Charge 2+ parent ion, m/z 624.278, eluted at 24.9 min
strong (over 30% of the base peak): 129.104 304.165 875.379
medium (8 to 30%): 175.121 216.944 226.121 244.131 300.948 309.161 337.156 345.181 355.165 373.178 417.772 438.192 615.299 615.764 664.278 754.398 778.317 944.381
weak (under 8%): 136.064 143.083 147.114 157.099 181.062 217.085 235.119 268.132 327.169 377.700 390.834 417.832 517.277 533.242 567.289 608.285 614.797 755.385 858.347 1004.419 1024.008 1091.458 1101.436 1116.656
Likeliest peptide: (fo)-KSEPNMNDER
Probability correct: 0.75
Runners-up: KS(fo)EPNMNDER [0.15]
Observed mass: 1246.541 Da
Peak labels for the first candidate:
129.104  a1
157.099  b1
175.121  y1
217.085  int SE
226.121  b2-H2O
244.131  b2
304.165  y2
345.181  a3
355.165  b3-H2O
373.178  b3
438.192  y7(2+)
533.242  y4
615.764  p-NH3(2+)
664.278  y5
778.317  y6
858.347  y7-NH3
875.379  y7
944.381  b8
1004.419  y8
1091.458  y9

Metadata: Sample details: material: bacterial cells; medium: meat simulation medium; time: exponential growth phase. Enzyme: trypsin. Data were collected with HCD fragmentation on Q Exactive HF-X.